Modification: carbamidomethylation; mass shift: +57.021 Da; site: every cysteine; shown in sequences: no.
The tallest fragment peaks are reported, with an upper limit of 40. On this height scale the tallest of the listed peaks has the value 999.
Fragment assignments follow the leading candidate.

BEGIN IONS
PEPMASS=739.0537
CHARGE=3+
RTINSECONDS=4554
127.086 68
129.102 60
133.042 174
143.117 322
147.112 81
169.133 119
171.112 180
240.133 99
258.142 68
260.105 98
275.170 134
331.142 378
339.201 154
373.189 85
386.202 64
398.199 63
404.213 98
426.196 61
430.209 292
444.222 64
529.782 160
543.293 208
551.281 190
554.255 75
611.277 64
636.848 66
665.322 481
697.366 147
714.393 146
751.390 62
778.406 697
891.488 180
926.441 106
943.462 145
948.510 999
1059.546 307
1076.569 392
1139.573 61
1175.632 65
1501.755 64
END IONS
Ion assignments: y1-H2O = 129.102; C(cam) immonium = 133.042; a2 = 143.117; y1 = 147.112; b2 = 171.112; y2-NH3 = 258.142; int(VC) = 260.105; y2 = 275.170; b3 = 331.142; int(CVL) = 373.189; y3-H2O = 386.202; y3 = 404.213; b4 = 430.209; y9-H2O++ = 529.782; b5 = 543.293; y4 = 551.281; y11++ = 636.848; y5 = 665.322; b6-NH3 = 697.366; b6 = 714.393; y6 = 778.406; y7 = 891.488; b9-NH3 = 926.441; b9 = 943.462; y8 = 948.510; y9-NH3 = 1059.546; y9 = 1076.569; b11 = 1139.573; y10 = 1175.632; y14 = 1501.755
Plausible peptides:
1. AVCVLK[Carbamyl]GDGPVQGIINFEQK	0.90
Mods: carbamylation on K6
Elemental formula: C97H159N27O30S
Calculated monoisotopic mass: 2214.1467 Da
Intensity explained: 89%
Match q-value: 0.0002
From protein: Superoxide dismutase [Cu-Zn] (SOD1, P00441)
Protein positions: 5-24
Protein's organism: Homo sapiens
Neutral mass: 2214.139 Da

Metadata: The sample analysed here came from Homo sapiens. Enzyme: trypsin. The fragmentation method was HCD, and the measurements were made on Orbitrap Exploris 480.